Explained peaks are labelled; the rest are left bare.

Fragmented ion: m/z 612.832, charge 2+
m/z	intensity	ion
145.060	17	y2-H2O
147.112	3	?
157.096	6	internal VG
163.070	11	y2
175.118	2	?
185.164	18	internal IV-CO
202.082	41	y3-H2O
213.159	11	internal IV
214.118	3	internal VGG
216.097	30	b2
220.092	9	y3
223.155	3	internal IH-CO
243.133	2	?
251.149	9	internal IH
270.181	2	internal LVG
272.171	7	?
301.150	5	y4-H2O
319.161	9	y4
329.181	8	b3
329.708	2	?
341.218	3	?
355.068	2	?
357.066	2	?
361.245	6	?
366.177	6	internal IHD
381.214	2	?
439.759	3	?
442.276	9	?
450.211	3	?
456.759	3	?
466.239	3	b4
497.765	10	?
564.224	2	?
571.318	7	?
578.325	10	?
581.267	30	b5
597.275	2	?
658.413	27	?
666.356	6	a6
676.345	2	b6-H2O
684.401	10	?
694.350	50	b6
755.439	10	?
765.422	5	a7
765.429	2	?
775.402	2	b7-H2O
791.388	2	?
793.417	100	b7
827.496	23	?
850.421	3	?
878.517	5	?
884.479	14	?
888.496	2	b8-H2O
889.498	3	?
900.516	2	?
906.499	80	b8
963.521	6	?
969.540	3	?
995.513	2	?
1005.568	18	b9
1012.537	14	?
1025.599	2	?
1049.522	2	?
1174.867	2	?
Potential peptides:
1) SQIHDIVLVGGS - 0.99
Formula: C53H89N15O18
Calculated mass: 1223.6510 Da
Bonds covered: 9 of 11
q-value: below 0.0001
Protein: Heat shock cognate 71 kDa protein (HSPA8, P11142)
Residues whose order the peaks leave open: S1-Q2, G11-S12

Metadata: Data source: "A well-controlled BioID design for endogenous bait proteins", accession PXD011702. Sample: Homo sapiens. The sample: strain: HCT116; material: cells; treatment: doxorubicin and biotin; dose: doxorubicin 1 µM; biotin 50 µM; time: 24 h; medium: McCoy's 5A with dialyzed FBS; extract: streptavidin enrichment of biotinylated proteins. The digest was prepared with trypsin. The instrument used was Q Exactive. Fragments with a clear isotope pattern were recalculated as singly charged ions.